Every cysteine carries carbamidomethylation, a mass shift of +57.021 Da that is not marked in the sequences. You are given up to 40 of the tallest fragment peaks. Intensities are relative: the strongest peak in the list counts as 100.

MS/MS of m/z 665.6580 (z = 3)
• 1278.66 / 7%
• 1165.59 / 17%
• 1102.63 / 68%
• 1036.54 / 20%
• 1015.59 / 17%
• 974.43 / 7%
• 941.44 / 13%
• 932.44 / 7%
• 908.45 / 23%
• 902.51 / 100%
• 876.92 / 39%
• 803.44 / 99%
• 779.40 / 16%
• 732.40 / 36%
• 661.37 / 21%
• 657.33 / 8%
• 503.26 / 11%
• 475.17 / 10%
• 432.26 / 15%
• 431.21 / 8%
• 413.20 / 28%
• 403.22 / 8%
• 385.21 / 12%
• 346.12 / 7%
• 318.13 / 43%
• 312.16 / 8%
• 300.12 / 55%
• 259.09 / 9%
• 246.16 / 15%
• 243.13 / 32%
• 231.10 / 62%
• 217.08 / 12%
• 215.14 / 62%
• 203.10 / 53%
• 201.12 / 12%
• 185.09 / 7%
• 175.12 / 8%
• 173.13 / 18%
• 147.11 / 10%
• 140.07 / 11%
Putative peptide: LESEEELEKELYQEAR (99%)
Modified residues: none | Precursor mass error: +2.1 ppm | Intensity explained: 29% | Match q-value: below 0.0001 | Measured neutral mass: 1993.952 Da
Marked peaks:
m/z 175.12: y1+
m/z 215.14: a2+
m/z 243.13: b2+
m/z 246.16: y2+
m/z 312.16: b3-H2O+
m/z 346.12: internal ESE
m/z 475.17: internal ESEE
m/z 503.26: y4+
m/z 779.40: y6+
m/z 876.92: y14++
m/z 908.45: y7+
m/z 932.44: y15-H2O++
m/z 941.44: y15++
m/z 1036.54: y8+
m/z 1165.59: y9+
m/z 1278.66: y10+

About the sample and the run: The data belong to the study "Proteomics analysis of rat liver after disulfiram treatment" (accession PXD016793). Sample from Rattus norvegicus. The sample: strain: Sprague-Dawley; material: liver; treatment: none (standard diet alone); dose: 0 mg/kg body weight; medium: standard diet; time: 12 weeks. Digestion: trypsin. The mass spectrometer used was Q Exactive, with HCD as the fragmentation method.